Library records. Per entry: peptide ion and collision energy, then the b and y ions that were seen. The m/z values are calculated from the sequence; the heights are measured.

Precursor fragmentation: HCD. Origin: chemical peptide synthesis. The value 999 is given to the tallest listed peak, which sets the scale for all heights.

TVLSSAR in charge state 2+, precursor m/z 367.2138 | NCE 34
175.119 421 y1
201.123 281 b2
333.188 69 y3
420.220 385 y4
533.304 999 y5
632.373 61 y6

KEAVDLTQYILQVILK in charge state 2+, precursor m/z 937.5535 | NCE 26
260.197 440 y2
373.281 494 y3
428.250 376 b4
543.277 951 b5
656.361 965 b6
713.492 347 y6
751.417 999 b13^2+
757.409 270 b7
873.506 325 y15^2+
989.639 462 y8
1117.698 357 y9
1161.615 381 b10
1218.746 515 y10
1446.857 843 y12

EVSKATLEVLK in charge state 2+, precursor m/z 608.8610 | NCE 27
147.113 427 y1
229.118 236 b2
260.197 350 y2
316.150 68 b3
359.265 184 y3
429.732 30 b8^2+
444.245 58 b4
451.289 147 y8^2+
479.266 94 b9^2+
488.308 79 y4
494.806 990 y9^2+
515.282 130 b5
535.808 22 b10^2+
544.340 297 y10^2+
601.392 99 y5
616.330 45 b6
702.440 405 y6
729.414 156 b7
773.477 999 y7
858.457 212 b8
901.572 229 y8
957.525 310 b9
988.604 838 y9
1070.609 185 b10

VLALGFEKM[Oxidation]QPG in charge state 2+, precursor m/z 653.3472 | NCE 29
173.092 999 y2
213.160 715 b2
284.197 829 b3
301.151 21 y3
397.281 65 b4
426.700 13 y7^2+
448.186 42 y4
454.302 30 b5
455.210 15 y8^2+
547.271 37 y10^2+
567.305 21 b10^2+
576.281 95 y5
601.371 21 b6
603.813 7 y11^2+
615.831 4 b11^2+
705.324 96 y6
730.413 25 b7
852.392 83 y7
858.508 28 b8
909.413 353 y8
1005.544 55 b9
1022.498 121 y9
1093.535 147 y10
1133.602 227 b10
1206.619 11 y11

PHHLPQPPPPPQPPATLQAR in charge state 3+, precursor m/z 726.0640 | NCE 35
175.119 275 y1
235.119 188 b2
355.690 223 b6^2+
372.178 215 b3
378.722 151 y7^2+
404.217 601 b7^2+
427.248 468 y8^2+
452.743 651 b8^2+
485.262 239 b4
501.269 280 b9^2+
549.796 114 b10^2+
582.315 79 b5
588.330 408 y11^2+
588.346 408 y5
636.857 247 y12^2+
659.383 55 y6
662.352 230 b12^2+
685.383 123 y13^2+
710.373 412 b6
756.436 284 y7
807.426 121 b7
853.489 999 y8
904.479 63 b8
1001.532 68 b9
1001.536 68 b19^2+
1078.600 390 y10
1175.653 265 y11
1272.706 162 y12

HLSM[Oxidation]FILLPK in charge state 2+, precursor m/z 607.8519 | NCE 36
147.113 377 y1
244.166 999 y2
251.150 365 b2
485.218 61 b4
632.286 129 b5
745.370 204 b6
858.454 249 b7
971.538 45 b8